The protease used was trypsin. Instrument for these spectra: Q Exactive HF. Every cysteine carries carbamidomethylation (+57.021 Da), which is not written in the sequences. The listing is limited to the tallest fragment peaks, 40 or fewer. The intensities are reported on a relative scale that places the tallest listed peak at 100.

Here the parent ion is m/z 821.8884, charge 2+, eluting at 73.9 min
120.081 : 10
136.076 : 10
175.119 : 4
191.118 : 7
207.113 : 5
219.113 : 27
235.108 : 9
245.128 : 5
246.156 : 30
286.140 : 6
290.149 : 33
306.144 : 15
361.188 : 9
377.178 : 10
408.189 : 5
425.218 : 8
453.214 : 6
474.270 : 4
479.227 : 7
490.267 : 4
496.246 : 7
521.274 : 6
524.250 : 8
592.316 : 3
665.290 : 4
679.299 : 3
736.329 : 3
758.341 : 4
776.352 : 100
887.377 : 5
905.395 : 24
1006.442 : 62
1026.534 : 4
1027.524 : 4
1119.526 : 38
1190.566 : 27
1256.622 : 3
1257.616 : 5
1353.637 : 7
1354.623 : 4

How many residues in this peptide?
The peptide is 16 residues long.

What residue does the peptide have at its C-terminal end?
Arginine (R)

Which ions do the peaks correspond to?
120.081 = F immonium; 136.076 = Y immonium; 175.119 = y1; 191.118 = a2; 207.113 = internal AY-28; 219.113 = b2; 235.108 = internal AY; 246.156 = y2; 290.149 = b3; 306.144 = internal AAY; 425.218 = a4; 453.214 = b4; 524.250 = b5; 679.299 = y7; 758.341 = y8-18; 776.352 = y8; 887.377 = y9-18; 905.395 = y9; 1006.442 = y10; 1119.526 = y11; 1190.566 = y12; 1353.637 = y13

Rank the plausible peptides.
- FAAYALTEPSSGSDAR - 0.99

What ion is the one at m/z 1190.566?
Peak at m/z 1190.566, assigned y12: the last 12 residues (ALTEPSSGSDAR), charge 1+.

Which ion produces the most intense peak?
m/z 776.352 is labelled y8, which refers to the last 8 residues (PSSGSDAR), charge 1+.